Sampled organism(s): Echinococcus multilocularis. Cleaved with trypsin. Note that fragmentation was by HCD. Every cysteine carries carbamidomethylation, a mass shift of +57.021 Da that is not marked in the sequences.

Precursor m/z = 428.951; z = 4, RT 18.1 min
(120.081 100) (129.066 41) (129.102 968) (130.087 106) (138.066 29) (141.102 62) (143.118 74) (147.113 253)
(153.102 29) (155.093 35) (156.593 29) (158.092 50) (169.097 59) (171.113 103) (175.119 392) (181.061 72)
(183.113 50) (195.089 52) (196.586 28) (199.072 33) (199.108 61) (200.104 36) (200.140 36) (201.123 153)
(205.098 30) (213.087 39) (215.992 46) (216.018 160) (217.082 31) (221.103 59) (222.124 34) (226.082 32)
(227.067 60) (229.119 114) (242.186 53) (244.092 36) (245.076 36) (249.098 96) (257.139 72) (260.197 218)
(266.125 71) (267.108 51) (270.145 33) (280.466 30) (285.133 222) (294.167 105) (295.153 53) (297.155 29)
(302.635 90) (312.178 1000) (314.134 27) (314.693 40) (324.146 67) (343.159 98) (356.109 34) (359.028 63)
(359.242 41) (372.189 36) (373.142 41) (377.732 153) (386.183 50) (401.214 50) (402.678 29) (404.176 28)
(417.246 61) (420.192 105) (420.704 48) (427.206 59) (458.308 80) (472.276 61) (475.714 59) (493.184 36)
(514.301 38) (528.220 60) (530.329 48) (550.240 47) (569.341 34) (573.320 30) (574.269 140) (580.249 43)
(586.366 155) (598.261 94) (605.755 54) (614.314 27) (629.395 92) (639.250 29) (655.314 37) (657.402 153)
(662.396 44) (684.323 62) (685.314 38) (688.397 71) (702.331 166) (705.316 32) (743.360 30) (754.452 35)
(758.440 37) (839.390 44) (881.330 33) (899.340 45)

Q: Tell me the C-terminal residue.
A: That is arginine (R).

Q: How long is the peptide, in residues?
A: It contains 13 residues.

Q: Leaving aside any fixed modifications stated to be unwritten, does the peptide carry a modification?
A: Negative.

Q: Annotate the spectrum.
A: y1 +R at 175.119, y2 +H at 312.178, y2++ at 156.593, y3 +D at 427.206, y4 +F at 574.269, y5 +Q at 702.331, y6 +H at 839.390, y6+++ at 280.466, y8++ +ME at 550.240, b2 +LK at 242.186, b5 +QDE at 614.314, y1-NH3 at 158.092, y2-H2O at 294.167, y2-NH3 at 295.153, y3-H2O++ at 205.098, y5-H2O at 684.323, y5-NH3++ at 343.159, y7-H2O++ at 475.714, y9-H2O++ at 605.755, internal KQD at 372.189, internal HQFD at 528.220, immonium F at 120.081

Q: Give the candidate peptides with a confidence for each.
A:
  LKQDEMEHQFDHR	99%
Likely also present: HFTPDIK/2 at m/z 429.23, with y1 at 147.113, y2 at 260.197, b2 at 285.133, b3 at 386.183, y4 at 472.276, y5 at 573.320, b5 at 598.261